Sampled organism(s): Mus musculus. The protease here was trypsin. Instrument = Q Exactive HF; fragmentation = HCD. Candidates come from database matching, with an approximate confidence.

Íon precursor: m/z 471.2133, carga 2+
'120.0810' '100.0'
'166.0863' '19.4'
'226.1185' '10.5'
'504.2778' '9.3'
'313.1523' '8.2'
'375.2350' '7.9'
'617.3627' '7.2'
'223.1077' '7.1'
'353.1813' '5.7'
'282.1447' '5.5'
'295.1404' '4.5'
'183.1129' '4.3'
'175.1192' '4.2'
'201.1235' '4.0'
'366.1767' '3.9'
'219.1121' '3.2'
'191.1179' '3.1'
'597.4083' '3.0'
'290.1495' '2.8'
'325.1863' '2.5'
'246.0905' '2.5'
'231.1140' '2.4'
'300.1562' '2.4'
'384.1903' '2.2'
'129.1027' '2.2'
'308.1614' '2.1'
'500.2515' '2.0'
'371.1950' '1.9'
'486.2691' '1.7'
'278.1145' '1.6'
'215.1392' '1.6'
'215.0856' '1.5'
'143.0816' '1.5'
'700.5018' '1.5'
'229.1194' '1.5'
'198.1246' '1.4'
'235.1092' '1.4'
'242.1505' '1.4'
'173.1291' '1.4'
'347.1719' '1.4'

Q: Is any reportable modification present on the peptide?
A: Modifications to report: none.

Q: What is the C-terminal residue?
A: That is phenylalanine (F).

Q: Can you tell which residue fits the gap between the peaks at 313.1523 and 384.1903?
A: With a residue mass of 71.0371, alanine (A) matches the gap of 71.0380.

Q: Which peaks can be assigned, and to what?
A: y(1) = 166.0863 | y(2) = 313.1523 | y(3) = 384.1903 | b(2) = 246.0905 | int. AF-CO = 191.1179 | int. PQ-CO = 198.1246 | int. AF = 219.1121 | int. PQ = 226.1185 | imm F = 120.0810

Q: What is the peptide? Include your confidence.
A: MNPQSAFF
Est. probability: 0.95
Other candidates: -

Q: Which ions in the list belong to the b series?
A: b2.

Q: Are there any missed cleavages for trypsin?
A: Missed cleavages: none.

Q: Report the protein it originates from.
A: Sterol carrier protein 2 (Scp2, P32020), residues 512 to 519.

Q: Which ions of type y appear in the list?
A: y1, y2 and y3.